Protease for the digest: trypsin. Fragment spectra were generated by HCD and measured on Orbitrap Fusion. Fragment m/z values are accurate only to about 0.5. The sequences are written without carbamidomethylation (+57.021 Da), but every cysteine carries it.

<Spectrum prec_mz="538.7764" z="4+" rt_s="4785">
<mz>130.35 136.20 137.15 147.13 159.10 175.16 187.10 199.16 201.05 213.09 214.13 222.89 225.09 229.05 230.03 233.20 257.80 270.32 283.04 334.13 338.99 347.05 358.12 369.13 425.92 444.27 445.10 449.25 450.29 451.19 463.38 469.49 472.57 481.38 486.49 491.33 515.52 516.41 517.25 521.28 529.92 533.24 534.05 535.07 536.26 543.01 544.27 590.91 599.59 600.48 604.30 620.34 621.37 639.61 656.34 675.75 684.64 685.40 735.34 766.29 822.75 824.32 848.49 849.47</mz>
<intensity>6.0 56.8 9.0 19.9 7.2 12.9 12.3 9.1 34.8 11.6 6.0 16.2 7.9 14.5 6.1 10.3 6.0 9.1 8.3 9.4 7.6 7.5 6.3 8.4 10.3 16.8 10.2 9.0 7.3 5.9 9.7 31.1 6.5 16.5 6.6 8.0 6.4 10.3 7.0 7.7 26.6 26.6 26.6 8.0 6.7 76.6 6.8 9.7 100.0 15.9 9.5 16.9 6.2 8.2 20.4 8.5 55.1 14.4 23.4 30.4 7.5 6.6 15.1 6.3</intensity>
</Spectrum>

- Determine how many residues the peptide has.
  18 amino acid residues.

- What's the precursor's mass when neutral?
  Computed: 2151.076 Da. Method: (m/z − 1.00728) × 4.

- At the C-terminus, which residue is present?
  Arginine (R).

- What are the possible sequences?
  ETYDLYGILFSGHPDLRR
Conf.: almost certain, 99%
Other candidates: none found

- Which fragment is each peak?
  y1 +R at 175.16, y3 +LR at 444.27, y3^2 at 222.89, y5 +PD at 656.34, y7^2 +GH at 425.92, y8^2 +S at 469.49, y9^2 +F at 543.01, y10^2 +L at 599.59, y12^2 +GI at 684.64, y13^2 +Y at 766.29, y14^2 +L at 822.75, b2-H2O at 213.09, b5-H2O at 604.30, b7-H2O at 824.32, imm(Y) at 136.20

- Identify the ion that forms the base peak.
  m/z 599.59 is labelled y10^2, which refers to the last 10 residues (LFSGHPDLRR), charge 2+.